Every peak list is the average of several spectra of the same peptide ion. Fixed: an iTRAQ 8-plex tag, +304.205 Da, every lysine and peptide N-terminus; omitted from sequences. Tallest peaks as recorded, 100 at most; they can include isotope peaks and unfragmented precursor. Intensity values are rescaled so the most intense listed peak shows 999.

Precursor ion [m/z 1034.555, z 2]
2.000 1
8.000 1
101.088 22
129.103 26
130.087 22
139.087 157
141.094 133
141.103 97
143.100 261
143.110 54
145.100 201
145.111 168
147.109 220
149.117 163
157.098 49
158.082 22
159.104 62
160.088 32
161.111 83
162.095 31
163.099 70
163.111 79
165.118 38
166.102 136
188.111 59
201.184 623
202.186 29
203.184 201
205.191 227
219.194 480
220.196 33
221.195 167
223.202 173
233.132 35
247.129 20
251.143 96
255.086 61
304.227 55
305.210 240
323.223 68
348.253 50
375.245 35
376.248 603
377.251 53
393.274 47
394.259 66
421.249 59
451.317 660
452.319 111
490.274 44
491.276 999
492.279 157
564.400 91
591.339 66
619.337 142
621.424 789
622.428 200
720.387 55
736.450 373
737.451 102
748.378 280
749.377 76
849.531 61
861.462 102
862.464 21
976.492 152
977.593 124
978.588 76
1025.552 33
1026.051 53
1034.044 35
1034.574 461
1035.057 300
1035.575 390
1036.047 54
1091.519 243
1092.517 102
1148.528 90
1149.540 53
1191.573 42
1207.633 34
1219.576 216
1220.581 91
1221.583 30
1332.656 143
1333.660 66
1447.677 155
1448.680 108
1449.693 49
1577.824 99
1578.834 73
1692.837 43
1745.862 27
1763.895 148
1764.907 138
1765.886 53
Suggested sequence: AN(deam)GAEIDDGAIN(deam)GIK
Reliability: very high, 99%
Mods: deamidation on N2 and deamidation on N12
Formula: C74[13C]14H146N22[15N]2O32
Calculated monoisotopic mass: 2067.0945 Da
From protein: PTS system mannose-specific EIID component (manZ, P69805)
Organism: Escherichia coli
Annotated peaks: 305.210 tag ion, 348.253 a_1, 376.248 b_1, 377.251 b_1 isotope, 451.317 y_1, 452.319 y_1 isotope, 491.276 b_2, 492.279 b_2 isotope, 564.400 y_2, 591.339 a_4, 619.337 b_4, 621.424 y_3, 622.428 y_3 isotope, 720.387 a_5, 736.450 y_4, 737.451 y_4 isotope, 748.378 b_5, 749.377 b_5 isotope, 849.531 y_5, 861.462 b_6, 862.464 b_6 isotope, 976.492 b_7, 977.593 y_7, 978.588 y_7 isotope, 1025.552 prec-H2O++, 1026.051 prec-NH3++, 1091.519 b_8, 1092.517 b_8 isotope, 1148.528 b_9, 1149.540 b_9 isotope, 1191.573 a_10, 1207.633 y_9, 1219.576 b_10, 1220.581 b_10 isotope, 1221.583 b_10 2nd isotope, 1332.656 b_11, 1333.660 b_11 isotope, 1447.677 b_12, 1448.680 b_12 isotope, 1449.693 b_12 2nd isotope, 1577.824 y_13, 1578.834 y_13 isotope, 1692.837 y_14

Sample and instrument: Species: Escherichia coli. For these spectra the fragmentation method was HCD.